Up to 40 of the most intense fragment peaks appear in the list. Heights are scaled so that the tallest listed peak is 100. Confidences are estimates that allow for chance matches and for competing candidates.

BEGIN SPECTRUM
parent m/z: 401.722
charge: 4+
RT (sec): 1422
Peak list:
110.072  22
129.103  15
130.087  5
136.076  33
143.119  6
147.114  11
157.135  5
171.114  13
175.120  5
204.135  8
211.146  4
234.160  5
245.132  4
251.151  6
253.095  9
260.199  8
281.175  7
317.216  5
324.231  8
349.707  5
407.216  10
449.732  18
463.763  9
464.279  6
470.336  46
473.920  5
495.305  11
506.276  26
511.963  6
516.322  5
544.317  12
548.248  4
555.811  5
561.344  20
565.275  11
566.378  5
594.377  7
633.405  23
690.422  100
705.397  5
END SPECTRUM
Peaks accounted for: immonium H 110.072; y1-H2O 129.103; y1-NH3 130.087; y1 147.114; a2 157.135; y2 204.135; y5++ 281.175; y3 317.216; y6++ 349.707; y7++ 407.216; y8++ 463.763; y4 464.279; y12+++ 473.920; y5-NH3 544.317; b5-NH3 548.248; y5 561.344; b5 565.275
Candidate: ALHENLLDHPFLGK
Estimated confidence: 99%
Lower-ranked matches: n/a
Modifications: none | Elemental formula: C74H114N20O20 | Monoisotopic mass: 1602.8518 Da | Intensity explained: 31% | Bonds covered: 10 of 13 | From protein: M20/DapE protein YgeY (DEACI_0290, A0A8S0W5B2) | Position in protein: 219-232 | Protein's organism: Acididesulfobacillus acetoxydans | Measured neutral mass: 1602.859 Da | Residues whose order the peaks leave open: A1-L2, H3-N5

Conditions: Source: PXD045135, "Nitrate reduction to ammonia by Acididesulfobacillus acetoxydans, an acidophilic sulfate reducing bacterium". Species of origin: Acididesulfobacillus acetoxydans. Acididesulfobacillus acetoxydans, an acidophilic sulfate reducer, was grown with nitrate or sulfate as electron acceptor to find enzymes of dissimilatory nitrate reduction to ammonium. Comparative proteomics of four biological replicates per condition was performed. Sample conditions: strain: DSM 29876; material: cells; medium: anoxic basal medium with glycerol and yeast extract; time: mid-exponential phase; treatment: nitrate as electron acceptor (20 mM nitrate). Enzyme: trypsin. Peptides were fragmented with HCD and the spectra were recorded on Orbitrap Exploris 480.